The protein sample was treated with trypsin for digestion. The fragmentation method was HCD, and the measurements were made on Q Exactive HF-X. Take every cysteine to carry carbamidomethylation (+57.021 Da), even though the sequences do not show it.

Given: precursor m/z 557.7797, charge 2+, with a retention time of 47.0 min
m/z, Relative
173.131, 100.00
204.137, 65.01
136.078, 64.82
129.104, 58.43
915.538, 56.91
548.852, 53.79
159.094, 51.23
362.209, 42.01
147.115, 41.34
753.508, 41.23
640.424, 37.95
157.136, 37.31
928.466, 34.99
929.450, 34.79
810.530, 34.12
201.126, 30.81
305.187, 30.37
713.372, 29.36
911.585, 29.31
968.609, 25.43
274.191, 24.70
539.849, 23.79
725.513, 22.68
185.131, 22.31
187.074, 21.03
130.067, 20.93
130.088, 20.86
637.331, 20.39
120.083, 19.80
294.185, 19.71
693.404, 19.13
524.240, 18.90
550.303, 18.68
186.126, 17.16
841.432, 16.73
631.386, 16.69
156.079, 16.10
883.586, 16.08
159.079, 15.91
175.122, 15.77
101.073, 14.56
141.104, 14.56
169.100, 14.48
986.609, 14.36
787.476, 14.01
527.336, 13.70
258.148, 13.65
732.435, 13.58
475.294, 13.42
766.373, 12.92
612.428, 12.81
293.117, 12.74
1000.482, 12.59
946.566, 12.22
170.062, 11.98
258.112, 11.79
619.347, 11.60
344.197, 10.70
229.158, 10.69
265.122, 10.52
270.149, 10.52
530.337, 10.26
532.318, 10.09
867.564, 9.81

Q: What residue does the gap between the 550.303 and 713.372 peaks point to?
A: Delta = 163.069; match: tyrosine (Y) (residue mass 163.063).

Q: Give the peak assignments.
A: 175.122 is y1 | 274.191 is y2 | 550.303 is y4 | 713.372 is y5 | 841.432 is y6 | 928.466 is y7 | 101.073 is immonium Q | 120.083 is immonium F | 136.078 is immonium Y | 159.094 is immonium W

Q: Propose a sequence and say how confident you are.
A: WSQYFEVR - almost certain
Probably mixed in: RLGISLLGTGK, charge 2, m/z 557.86; its peaks: 147.115 is y1 | 204.137 is y2 | 305.187 is y3 | 362.209 is y4 | 475.294 is y5 | 527.336 is b5 | 640.424 is b6 | 753.508 is b7 | 810.530 is b8 | 911.585 is b9 | 968.609 is b10